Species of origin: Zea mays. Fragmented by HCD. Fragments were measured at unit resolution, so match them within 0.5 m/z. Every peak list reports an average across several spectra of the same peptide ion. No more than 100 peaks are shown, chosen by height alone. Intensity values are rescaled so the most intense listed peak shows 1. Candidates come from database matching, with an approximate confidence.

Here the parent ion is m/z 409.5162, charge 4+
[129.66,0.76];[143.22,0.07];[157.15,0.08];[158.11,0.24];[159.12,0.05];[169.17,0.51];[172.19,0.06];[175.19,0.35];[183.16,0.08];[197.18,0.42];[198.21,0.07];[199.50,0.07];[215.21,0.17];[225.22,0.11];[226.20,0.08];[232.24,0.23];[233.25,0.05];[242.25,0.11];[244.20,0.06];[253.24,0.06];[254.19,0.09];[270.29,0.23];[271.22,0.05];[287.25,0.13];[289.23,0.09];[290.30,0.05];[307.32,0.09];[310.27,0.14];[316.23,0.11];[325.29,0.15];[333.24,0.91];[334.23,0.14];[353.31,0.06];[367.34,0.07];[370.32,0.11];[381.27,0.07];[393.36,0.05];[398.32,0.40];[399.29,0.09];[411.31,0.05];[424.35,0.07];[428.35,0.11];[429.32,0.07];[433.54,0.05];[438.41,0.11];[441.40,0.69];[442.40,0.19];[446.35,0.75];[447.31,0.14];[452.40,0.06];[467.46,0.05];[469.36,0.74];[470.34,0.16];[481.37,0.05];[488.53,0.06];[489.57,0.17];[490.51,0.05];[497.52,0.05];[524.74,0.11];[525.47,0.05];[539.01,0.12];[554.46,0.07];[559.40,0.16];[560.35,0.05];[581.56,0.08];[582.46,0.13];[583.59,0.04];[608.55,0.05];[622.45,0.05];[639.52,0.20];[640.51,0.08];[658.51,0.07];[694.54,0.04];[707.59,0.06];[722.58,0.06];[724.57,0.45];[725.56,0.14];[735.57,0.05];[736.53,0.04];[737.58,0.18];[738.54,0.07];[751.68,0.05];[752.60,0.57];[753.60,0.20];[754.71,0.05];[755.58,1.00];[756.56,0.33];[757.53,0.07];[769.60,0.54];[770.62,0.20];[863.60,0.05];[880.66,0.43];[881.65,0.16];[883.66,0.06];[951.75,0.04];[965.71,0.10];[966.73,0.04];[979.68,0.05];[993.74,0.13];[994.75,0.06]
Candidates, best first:
- RLQALGIKPVILTGR | 0.99
Bonds covered: 13 of 14
Order taken from the database: R1-L2
Explained peaks:
m/z 175.19: y1
m/z 232.24: y2
m/z 333.24: y3
m/z 446.35: y4
m/z 559.40: y5
m/z 658.51: y6
m/z 755.58: y7
m/z 883.66: y8
m/z 270.29: b2
m/z 398.32: b3
m/z 469.36: b4
m/z 582.46: b5
m/z 639.52: b6
m/z 752.60: b7
m/z 880.66: b8
m/z 489.57: b9(2+)
m/z 539.01: b10(2+)
m/z 157.15: y1-H2O
m/z 215.21: y2-NH3
m/z 316.23: y3-NH3
m/z 428.35: y4-H2O
m/z 737.58: y7-H2O
m/z 253.24: b2-NH3
m/z 381.27: b3-NH3
m/z 622.45: b6-NH3
m/z 735.57: b7-NH3
m/z 863.60: b8-NH3
m/z 242.25: a2
m/z 370.32: a3
m/z 554.46: a5
m/z 399.29: b3 isotope
m/z 447.31: y4 isotope
m/z 470.34: b4 isotope
m/z 560.35: y5 isotope
m/z 583.59: b5 isotope
m/z 753.60: b7 isotope
m/z 756.56: y7 isotope
m/z 881.65: b8 isotope